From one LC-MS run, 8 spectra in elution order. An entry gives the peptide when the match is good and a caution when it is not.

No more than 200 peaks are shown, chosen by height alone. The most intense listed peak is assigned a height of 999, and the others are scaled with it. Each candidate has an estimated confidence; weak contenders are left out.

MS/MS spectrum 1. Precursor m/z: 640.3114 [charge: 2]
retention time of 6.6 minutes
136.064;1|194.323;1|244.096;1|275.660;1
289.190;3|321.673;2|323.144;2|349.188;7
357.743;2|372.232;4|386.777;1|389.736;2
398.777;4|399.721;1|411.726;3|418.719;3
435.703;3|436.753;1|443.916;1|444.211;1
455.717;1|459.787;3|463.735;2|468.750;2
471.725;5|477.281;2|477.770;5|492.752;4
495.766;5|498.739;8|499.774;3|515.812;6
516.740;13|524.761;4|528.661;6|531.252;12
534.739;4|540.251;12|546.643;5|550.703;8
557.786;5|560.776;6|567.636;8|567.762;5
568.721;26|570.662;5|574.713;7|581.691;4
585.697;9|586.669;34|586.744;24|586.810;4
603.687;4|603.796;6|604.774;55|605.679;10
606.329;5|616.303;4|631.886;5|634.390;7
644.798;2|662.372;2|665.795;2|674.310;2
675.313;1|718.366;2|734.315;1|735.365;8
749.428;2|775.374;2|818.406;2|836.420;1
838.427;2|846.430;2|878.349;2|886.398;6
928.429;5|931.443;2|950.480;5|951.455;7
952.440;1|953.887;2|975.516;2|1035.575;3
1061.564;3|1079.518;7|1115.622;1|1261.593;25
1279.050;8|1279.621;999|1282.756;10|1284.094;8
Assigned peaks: 349.188 y3 +SRS, 477.281 y4 +K, 606.329 y5 +E, 735.365 y6 +E, 836.420 y7 +T, 418.719 y7++, 951.455 y8 +D, 1079.518 y9 +Q, 540.251 y9++, 444.211 b4, 674.310 b6 +TE, 931.443 b8 +EK, 818.406 y7-H2O, 531.252 y9-H2O++, 1279.621 precursor, 675.313 b6 isotope
Possible peptides:
  SLQDTEEKSRS (tentative)

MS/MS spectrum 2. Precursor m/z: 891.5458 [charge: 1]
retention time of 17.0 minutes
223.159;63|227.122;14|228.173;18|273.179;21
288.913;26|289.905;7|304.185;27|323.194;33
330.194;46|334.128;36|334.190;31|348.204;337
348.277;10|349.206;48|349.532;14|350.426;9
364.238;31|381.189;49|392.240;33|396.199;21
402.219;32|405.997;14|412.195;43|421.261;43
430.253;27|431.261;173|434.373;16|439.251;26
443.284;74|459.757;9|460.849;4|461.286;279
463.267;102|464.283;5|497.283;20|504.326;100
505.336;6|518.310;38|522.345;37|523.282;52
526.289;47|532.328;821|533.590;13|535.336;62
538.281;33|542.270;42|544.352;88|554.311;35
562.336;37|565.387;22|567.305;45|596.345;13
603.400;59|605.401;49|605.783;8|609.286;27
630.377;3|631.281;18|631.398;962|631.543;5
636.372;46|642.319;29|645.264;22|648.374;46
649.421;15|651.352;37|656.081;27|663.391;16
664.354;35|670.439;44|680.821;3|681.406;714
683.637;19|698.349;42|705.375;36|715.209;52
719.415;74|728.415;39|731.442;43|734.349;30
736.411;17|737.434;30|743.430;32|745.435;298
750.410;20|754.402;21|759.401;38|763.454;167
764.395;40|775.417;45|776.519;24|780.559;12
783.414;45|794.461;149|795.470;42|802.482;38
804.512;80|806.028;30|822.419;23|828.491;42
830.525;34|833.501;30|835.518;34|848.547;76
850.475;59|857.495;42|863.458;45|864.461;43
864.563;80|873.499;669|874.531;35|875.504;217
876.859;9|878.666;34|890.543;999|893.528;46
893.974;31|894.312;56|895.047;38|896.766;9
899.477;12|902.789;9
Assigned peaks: 431.261 y4, 544.352 y5 +I, 681.406 y6 +H, 348.204 b3 +PLH, 461.286 b4 +I, 532.328 b5 +A, 631.398 b6 +V, 745.435 b7 +N, 443.284 b4-H2O, 728.415 b7-NH3, 504.326 a5, 603.400 a6, 874.531 precursor-NH3, 364.238 internal LHI, 421.261 internal HIAV, 349.206 b3 isotope, 505.336 a5 isotope
Possible peptides:
  PLHIAVNK (firm)
Error: +5.3 ppm; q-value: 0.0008

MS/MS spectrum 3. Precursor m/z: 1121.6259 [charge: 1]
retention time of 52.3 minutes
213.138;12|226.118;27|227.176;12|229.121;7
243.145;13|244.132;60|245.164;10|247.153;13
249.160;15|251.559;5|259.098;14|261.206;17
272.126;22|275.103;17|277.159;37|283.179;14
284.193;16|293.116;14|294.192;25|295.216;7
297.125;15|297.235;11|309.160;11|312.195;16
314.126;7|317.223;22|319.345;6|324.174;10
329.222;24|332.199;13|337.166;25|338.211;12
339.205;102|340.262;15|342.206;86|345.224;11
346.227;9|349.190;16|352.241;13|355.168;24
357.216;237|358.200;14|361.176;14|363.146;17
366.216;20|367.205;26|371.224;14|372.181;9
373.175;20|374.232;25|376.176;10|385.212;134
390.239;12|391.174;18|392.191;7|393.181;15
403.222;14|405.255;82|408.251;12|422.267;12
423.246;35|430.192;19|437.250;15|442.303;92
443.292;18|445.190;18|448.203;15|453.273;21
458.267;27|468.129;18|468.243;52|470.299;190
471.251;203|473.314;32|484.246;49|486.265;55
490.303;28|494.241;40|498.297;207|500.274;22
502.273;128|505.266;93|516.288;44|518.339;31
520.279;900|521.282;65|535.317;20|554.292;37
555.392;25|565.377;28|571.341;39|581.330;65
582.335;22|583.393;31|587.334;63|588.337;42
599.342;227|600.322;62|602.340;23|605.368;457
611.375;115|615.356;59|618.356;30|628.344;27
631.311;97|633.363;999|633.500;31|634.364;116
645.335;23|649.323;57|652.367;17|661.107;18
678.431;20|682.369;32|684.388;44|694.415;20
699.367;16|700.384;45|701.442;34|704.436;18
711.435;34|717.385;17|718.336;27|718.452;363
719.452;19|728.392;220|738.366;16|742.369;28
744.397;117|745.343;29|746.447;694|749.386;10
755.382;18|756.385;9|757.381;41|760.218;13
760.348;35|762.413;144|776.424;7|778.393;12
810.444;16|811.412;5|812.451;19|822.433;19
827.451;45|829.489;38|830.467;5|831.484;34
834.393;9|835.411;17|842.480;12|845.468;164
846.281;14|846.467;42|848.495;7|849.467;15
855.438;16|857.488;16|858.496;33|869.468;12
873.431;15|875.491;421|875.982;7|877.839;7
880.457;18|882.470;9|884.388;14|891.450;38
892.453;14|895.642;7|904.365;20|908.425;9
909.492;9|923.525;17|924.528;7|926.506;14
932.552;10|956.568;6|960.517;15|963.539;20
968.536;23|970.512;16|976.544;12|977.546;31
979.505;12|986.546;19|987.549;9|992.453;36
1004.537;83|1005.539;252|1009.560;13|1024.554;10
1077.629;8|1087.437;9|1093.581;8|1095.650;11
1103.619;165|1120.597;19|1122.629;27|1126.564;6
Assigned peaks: 376.176 y3 +EEV, 602.340 y5 +LI, 845.468 y7 +KD, 277.159 b2 +YL, 405.255 b3 +K, 520.279 b4 +D, 633.363 b5 +L, 746.447 b6 +I, 875.491 b7 +E, 1004.537 b8 +E, 229.121 y2-H2O, 471.251 y4-H2O, 699.367 y6-H2O, 827.451 y7-H2O, 502.273 b4-H2O, 615.356 b5-H2O, 857.488 b7-H2O, 249.160 a2, 605.368 a5, 718.452 a6, 976.544 a8, 1103.619 precursor-H2O, 227.176 internal LI, 244.132 internal KD, 259.098 internal EE, 342.206 internal DLI, 357.216 internal LKD, 372.181 internal IEE, 470.299 internal LKDL, 521.282 b4 isotope, 634.364 b5 isotope, 719.452 a6 isotope, 846.467 y7 isotope
Possible peptides:
  YLKDLIEEV (firm)
Error: +15.2 ppm; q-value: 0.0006

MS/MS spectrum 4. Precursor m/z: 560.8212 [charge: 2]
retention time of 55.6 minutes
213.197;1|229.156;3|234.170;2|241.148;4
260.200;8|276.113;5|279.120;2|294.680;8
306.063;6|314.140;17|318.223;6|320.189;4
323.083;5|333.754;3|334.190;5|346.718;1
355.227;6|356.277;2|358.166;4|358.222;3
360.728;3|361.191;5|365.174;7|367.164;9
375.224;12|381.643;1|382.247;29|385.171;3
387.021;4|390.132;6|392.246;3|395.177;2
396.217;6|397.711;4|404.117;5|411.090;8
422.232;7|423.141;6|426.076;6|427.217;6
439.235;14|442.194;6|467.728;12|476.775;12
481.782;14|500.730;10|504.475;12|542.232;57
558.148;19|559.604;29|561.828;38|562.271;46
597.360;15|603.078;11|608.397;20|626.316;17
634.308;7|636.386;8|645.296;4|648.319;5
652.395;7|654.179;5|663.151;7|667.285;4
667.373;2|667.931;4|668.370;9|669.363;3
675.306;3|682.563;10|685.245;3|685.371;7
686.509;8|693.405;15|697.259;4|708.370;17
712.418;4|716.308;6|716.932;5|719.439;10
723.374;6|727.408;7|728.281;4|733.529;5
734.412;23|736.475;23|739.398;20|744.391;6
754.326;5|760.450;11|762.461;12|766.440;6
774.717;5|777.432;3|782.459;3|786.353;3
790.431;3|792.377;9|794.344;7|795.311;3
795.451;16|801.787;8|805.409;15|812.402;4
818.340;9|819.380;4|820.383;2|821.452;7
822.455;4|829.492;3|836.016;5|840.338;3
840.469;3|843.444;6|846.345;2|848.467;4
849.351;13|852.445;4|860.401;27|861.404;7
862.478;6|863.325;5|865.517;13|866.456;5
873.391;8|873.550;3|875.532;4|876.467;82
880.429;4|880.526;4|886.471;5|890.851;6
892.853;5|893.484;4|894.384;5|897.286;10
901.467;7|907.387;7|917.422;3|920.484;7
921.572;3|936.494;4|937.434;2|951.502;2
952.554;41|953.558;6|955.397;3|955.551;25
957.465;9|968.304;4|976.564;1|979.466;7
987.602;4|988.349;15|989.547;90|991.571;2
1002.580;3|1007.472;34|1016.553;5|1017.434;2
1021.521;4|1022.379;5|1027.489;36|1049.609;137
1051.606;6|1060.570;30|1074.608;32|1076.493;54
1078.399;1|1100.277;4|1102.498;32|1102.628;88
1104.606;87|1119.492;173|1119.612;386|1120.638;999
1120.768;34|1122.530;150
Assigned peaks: 382.247 y3 +HLI, 736.475 y6 +QLL, 865.517 y7 +E, 952.554 y8 +S, 476.775 y8++, 1049.609 y9 +P, 385.171 b4, 626.316 b6 +QL, 739.398 b7 +L, 876.467 b8 +H, 989.547 b9 +L, 719.439 y6-NH3, 367.164 b4-H2O, 848.467 a8, 1120.638 precursor, 953.558 y8 isotope
Possible peptides:
  APSEQLLHLI (firm)
Error: -0.9 ppm; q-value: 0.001

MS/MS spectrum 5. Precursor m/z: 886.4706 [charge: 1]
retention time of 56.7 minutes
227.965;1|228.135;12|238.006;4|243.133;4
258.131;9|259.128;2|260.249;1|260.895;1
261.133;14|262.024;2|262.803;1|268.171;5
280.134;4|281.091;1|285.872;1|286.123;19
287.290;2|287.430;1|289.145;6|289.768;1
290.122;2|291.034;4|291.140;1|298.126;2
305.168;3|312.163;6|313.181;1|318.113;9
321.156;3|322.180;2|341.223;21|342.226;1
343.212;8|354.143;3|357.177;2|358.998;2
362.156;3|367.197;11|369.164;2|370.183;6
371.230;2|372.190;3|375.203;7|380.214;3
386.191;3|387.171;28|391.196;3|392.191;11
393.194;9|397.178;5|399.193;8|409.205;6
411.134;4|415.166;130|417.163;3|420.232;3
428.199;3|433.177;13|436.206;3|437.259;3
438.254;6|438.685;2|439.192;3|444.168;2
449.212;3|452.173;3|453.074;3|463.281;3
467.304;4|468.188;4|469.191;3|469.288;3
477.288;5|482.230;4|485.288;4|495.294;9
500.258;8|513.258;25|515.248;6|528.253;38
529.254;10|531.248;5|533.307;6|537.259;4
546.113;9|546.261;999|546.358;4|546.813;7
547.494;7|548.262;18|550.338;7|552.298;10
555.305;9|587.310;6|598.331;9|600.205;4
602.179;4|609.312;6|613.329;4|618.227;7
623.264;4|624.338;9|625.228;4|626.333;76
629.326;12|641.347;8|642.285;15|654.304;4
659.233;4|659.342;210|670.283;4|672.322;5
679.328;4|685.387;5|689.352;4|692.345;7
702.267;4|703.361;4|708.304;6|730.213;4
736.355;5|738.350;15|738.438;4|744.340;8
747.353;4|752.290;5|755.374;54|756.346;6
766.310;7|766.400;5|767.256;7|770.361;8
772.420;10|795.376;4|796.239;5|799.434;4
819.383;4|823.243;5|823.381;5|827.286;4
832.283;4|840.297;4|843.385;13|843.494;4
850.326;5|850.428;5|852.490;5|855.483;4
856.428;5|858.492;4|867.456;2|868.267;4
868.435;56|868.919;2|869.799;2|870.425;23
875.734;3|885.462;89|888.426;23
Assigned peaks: 392.191 y3 +MEI, 449.212 y4 +G, 546.261 y5 +P, 659.342 y6 +I, 228.135 b2 +VQ, 341.223 b3 +I, 495.294 b5 +PG, 626.333 b6 +M, 755.374 b7 +E, 243.133 y2-H2O, 528.253 y5-H2O, 641.347 y6-H2O, 770.361 y7-NH3, 477.288 b5-H2O, 609.312 b6-NH3, 738.350 b7-NH3, 467.304 a5, 598.331 a6, 868.435 precursor-H2O, 268.171 internal IPG, 286.123 internal PGM, 318.113 internal GME, 415.166 internal PGME, 342.226 b3 isotope, 529.254 y5-H2O isotope
Possible peptides:
  VQIPGMEI (firm)
Error: +0.4 ppm; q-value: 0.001

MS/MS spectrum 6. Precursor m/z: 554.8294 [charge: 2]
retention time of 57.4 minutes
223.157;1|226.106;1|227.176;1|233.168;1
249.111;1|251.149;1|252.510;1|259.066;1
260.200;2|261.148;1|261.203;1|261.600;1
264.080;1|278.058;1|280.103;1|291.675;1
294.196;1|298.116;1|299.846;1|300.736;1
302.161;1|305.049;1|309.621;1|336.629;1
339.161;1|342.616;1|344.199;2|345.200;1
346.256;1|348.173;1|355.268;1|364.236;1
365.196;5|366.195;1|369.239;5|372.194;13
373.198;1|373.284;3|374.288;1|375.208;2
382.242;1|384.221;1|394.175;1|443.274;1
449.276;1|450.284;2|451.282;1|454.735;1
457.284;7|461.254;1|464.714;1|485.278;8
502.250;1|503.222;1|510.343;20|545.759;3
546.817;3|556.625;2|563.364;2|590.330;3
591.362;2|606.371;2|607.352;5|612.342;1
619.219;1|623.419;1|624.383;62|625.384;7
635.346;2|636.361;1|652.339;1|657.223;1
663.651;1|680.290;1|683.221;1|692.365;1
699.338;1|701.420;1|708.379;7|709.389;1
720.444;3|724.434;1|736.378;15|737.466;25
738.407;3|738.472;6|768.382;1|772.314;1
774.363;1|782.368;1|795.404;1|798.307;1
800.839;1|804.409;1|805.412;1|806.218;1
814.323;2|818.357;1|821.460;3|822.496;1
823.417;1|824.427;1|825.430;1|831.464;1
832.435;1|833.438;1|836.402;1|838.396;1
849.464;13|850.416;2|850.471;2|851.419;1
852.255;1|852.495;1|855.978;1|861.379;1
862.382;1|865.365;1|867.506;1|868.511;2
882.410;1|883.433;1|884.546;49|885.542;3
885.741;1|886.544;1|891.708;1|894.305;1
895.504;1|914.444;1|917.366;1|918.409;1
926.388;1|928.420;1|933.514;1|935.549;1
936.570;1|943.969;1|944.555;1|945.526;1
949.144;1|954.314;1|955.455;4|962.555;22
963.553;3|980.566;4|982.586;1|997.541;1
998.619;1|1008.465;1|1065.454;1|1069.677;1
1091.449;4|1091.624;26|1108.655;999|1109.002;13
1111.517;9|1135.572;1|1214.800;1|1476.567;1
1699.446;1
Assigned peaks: 260.200 y2 +LK, 373.284 y3 +I, 510.343 y4 +H, 624.383 y5 +N, 737.466 y6 +I, 369.239 y6++, 884.546 y7 +F, 372.194 b3 +(-17.03)-QLF, 485.278 b4 +I, 736.378 b6 +NH, 849.464 b7 +I, 962.555 b8 +L, 355.268 y3-H2O, 607.352 y5-NH3, 720.444 y6-NH3, 867.506 y7-NH3, 831.464 b7-H2O, 832.435 b7-NH3, 944.555 b8-H2O, 945.526 b8-NH3, 344.199 a3, 457.284 a4, 708.379 a6, 821.460 a7, 1108.655 precursor, 261.203 y2 isotope, 373.198 b3 isotope, 374.288 y3 isotope, 625.384 y5 isotope, 709.389 a6 isotope, 738.472 y6 isotope, 833.438 b7-NH3 isotope, 850.471 b7 isotope, 885.542 y7 isotope, 886.544 y7 2nd isotope, 963.553 b8 isotope
Possible peptides:
  (-17.03)-QLFINHILK (firm)
Error: +0.2 ppm; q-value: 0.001

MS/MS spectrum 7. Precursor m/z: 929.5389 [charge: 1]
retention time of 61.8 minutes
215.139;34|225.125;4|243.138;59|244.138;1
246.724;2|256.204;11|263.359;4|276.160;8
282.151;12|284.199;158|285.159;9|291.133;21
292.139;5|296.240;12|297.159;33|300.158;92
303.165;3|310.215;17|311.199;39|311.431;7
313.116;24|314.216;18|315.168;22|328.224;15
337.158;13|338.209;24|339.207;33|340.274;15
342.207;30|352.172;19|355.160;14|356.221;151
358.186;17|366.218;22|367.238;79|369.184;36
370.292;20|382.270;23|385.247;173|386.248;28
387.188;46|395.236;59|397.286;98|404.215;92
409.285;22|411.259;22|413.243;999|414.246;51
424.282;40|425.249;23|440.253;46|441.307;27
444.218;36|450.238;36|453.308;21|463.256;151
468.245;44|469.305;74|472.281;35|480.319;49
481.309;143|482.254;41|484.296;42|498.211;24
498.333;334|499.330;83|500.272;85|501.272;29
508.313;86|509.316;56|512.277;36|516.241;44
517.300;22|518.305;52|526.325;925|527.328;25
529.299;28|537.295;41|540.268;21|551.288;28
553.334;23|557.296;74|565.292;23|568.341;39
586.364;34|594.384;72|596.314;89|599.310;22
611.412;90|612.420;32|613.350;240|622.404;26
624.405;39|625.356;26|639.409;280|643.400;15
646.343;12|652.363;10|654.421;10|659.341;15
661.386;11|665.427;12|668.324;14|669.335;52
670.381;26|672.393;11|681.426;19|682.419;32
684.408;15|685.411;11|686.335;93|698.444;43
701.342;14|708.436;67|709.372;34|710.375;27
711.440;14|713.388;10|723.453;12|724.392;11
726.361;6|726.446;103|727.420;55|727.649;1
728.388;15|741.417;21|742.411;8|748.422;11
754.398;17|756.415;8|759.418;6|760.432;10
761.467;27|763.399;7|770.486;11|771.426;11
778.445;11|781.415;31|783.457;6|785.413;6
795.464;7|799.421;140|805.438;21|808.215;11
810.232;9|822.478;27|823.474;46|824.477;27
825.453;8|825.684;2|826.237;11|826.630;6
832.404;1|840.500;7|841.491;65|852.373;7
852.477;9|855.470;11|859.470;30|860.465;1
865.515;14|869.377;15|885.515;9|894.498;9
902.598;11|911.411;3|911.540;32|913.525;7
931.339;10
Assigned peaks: 291.133 y3 +SNA, 404.215 y4 +I, 517.300 y5 +I, 646.343 y6 +E, 759.418 y7 +I, 284.199 b3 +GLI, 413.243 b4 +E, 526.325 b5 +I, 639.409 b6 +I, 726.446 b7 +S, 840.500 b8 +N, 387.188 y4-NH3, 500.272 y5-NH3, 741.417 y7-H2O, 742.411 y7-NH3, 395.236 b4-H2O, 508.313 b5-H2O, 708.436 b7-H2O, 822.478 b8-H2O, 823.474 b8-NH3, 256.204 a3, 385.247 a4, 498.333 a5, 611.412 a6, 698.444 a7, 911.540 precursor-H2O, 215.139 internal IE-CO, 225.125 internal IE-H2O, 243.138 internal IE, 297.159 internal ISN-H2O, 315.168 internal ISN, 338.209 internal LIE-H2O, 356.221 internal LIE, 469.305 internal LIEI, 244.138 internal IE isotope, 292.139 y3 isotope, 386.248 a4 isotope, 414.246 b4 isotope, 499.330 a5 isotope, 501.272 y5-NH3 isotope, 509.316 b5-H2O isotope, 527.328 b5 isotope, 612.420 a6 isotope, 824.477 b8-NH3 isotope
Possible peptides:
  GLIEIISNA (firm)
Error: +9.3 ppm; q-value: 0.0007

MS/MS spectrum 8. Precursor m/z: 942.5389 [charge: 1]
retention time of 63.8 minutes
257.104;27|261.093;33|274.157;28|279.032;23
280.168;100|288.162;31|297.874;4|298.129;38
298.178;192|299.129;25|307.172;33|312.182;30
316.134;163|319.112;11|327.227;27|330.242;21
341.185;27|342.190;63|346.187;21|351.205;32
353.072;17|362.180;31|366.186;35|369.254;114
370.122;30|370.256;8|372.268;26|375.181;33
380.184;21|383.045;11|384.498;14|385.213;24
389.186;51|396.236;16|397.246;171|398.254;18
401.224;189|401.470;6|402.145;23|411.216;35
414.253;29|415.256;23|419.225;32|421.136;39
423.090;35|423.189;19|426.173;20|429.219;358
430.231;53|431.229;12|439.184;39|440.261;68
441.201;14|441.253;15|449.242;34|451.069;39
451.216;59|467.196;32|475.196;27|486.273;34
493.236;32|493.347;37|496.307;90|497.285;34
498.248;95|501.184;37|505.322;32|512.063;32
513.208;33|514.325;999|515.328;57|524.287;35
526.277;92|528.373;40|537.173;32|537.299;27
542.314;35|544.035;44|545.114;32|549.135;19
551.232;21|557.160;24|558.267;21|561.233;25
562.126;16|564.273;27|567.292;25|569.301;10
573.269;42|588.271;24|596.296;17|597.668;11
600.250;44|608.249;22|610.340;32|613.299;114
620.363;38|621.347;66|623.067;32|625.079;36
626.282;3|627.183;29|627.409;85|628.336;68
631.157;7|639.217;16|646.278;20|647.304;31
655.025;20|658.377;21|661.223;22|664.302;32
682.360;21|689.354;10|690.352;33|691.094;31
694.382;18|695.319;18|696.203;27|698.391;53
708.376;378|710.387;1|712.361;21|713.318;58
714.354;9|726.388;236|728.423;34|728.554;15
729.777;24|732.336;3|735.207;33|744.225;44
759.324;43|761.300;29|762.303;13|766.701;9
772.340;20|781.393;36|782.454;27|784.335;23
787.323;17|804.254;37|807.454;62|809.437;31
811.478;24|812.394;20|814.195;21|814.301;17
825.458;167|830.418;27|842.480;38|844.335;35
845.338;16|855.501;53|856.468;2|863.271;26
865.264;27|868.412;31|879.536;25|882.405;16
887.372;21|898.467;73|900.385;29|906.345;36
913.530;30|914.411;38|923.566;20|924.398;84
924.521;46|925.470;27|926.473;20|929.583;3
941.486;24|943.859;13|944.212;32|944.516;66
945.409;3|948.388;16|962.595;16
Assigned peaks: 330.242 y3 +IVV, 514.325 y5 +PS, 627.409 y6 +I, 855.501 y8 +PM, 316.134 b3 +SPM, 429.219 b4 +I, 526.277 b5 +P, 613.299 b6 +S, 726.388 b7 +I, 825.458 b8 +V, 708.376 b7-H2O, 807.454 b8-H2O, 401.224 a4, 698.391 a7, 924.521 precursor-H2O, 280.168 internal IPS-H2O, 298.178 internal IPS, 342.190 internal PMI, 397.246 internal PSIV, 398.254 internal PSIV isotope, 515.328 y5 isotope
Possible peptides:
  SPMIPSIVV (firm)
Error: +6.4 ppm; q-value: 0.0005

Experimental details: Material from Homo sapiens was analysed. Sample conditions: material: pancreatic islets; clinical group: non-diabetic donor; treatment: none (untreated); extract: HLA class I-bound peptides (W6/32 immunoprecipitation). Digestion protocol: none (no protease). Which instrument? timsTOF SCP.